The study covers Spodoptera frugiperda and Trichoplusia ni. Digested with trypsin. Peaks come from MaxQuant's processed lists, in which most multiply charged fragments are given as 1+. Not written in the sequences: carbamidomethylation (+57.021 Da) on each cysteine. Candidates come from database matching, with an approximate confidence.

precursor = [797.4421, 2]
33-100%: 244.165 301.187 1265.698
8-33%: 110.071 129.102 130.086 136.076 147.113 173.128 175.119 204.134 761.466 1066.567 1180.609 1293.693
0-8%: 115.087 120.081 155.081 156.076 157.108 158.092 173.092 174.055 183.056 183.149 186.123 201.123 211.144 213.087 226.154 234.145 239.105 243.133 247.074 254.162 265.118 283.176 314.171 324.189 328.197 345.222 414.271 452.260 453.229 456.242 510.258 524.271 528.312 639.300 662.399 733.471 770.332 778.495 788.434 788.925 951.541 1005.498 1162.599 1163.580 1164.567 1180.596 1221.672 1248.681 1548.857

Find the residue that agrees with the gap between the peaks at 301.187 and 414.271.
Observed difference: 113.084. Matching residue: leucine or isoleucine (L/I). Residue mass: 113.084.

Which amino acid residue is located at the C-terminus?
K, that is, lysine.

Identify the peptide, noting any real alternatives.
{"RPPTPLVW[Trp->Kynurenin]DNLPGK": "90%"}

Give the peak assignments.
147.113 = y1 +K, 204.134 = y2 +G, 301.187 = y3 +P, 414.271 = y4 +L, 528.312 = y5 +N, 254.162 = b2 +RP, 452.260 = b4 +PT, 662.399 = b6 +PL, 761.466 = b7 +V, 951.541 = b8 +W[Trp->Kynurenin], 1066.567 = b9 +D, 1180.609 = b10 +N, 1293.693 = b11 +L, 129.102 = y1-H2O, 130.086 = y1-NH3, 186.123 = y2-H2O, 283.176 = y3-H2O, 1162.599 = b10-H2O, 1163.580 = b10-NH3, 733.471 = a7, 1265.698 = a11, 788.434 = precursor-H2O 2+, 788.925 = precursor-NH3 2+, 155.081 = internal-PG, 183.149 = internal-PL-CO, 211.144 = internal-PL

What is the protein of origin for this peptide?
SUMO-activating enzyme subunit (LOC118272617, A0A2H1V9X0, Spodoptera frugiperda), residues 278 to 291.

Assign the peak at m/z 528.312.
Assignment for m/z 528.312: y5, i.e. the last 5 residues (NLPGK), charge 1+.

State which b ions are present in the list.
b2, b4, b6, b7, b8, b9, b10 and b11.

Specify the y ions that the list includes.
y1, y2, y3, y4 and y5.